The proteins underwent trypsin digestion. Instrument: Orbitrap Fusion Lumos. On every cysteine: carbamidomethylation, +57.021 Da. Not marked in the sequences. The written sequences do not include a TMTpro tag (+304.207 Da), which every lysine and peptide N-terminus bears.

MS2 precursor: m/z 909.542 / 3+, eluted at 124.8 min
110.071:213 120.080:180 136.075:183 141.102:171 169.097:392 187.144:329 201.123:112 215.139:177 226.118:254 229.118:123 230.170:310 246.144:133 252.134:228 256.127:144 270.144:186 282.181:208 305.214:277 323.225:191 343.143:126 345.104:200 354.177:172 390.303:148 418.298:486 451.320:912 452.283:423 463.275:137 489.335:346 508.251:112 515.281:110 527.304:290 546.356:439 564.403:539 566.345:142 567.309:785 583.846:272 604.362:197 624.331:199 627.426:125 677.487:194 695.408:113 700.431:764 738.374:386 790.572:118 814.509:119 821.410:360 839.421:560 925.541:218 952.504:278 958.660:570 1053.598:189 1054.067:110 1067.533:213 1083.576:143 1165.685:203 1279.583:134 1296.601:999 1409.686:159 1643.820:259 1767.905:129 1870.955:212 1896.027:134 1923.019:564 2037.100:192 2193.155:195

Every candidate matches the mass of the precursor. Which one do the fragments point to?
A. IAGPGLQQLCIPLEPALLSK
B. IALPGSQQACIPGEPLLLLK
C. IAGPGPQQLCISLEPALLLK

C

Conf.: very high
Peak identities:
226.118: int. AGP
252.134: int. PGP
282.181: int. PAL
305.214: tag ion
354.177: int. PQQ
390.303: a1
418.298: b1
451.320: y1
489.335: b2
508.251: int. PGPQQ
546.356: b3
564.403: y2
677.487: y3
700.431: b5
790.572: y4
925.541: b7
958.660: y6
1053.598: b8